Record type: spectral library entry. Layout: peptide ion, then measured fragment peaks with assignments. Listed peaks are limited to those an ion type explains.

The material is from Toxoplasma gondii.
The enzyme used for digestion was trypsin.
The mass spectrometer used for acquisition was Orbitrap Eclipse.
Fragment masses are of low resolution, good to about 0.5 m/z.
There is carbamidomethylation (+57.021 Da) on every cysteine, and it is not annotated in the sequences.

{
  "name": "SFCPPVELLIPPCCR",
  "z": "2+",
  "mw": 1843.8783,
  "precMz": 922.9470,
  "mz": [120.11, 672.34, 689.36, 690.43, 726.23, 802.41, 803.52, 912.49, 915.50, 1011.71, 1028.71, 1029.67, 1043.64, 1157.66, 1158.64, 1353.76, 1450.89],
  "i": [67, 66, 1000, 402, 646, 139, 60, 104, 143, 50, 100, 57, 50, 124, 57, 71, 97],
  "ann": ["imm F", "y5-17", "y5", "y5+i", "y12^2", "y6", "y6+i", "b8-18", "y7", "y8-17", "y8", "y8+i", "b9", "y9", "y9+i", "y11", "y12"]
}
Confidence: 99%

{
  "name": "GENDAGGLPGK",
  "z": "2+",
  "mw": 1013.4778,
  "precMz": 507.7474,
  "mz": [187.15, 283.19, 397.43, 399.42, 416.30, 544.51, 584.40, 601.41, 602.43, 714.49, 715.49, 811.61, 812.61],
  "i": [94, 83, 72, 76, 104, 107, 85, 1000, 288, 470, 178, 595, 257],
  "ann": ["b2", "b3-18", "y4-17", "b4-17", "b4", "b6", "b7-17", "b7", "b7+i", "y8", "y8+i", "b9", "b9+i"]
}
Confidence: 90%

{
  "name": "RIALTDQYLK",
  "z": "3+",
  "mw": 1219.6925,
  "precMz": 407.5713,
  "mz": [85.99, 129.11, 136.11, 147.07, 242.23, 260.20, 270.20, 313.36, 341.25, 423.29, 426.37, 454.39, 455.40, 476.29, 534.27, 537.36, 666.42],
  "i": [968, 329, 398, 292, 170, 219, 260, 349, 1000, 182, 490, 715, 156, 240, 183, 212, 275],
  "ann": ["imm L/I", "a1 or y1-18", "imm Y", "y1", "a2 or y2-18", "y2", "b2", "a3", "b3", "y3", "a4", "b4", "b4+i", "y8^2", "y4-17", "b5-18", "y5"]
}
Confidence: 99%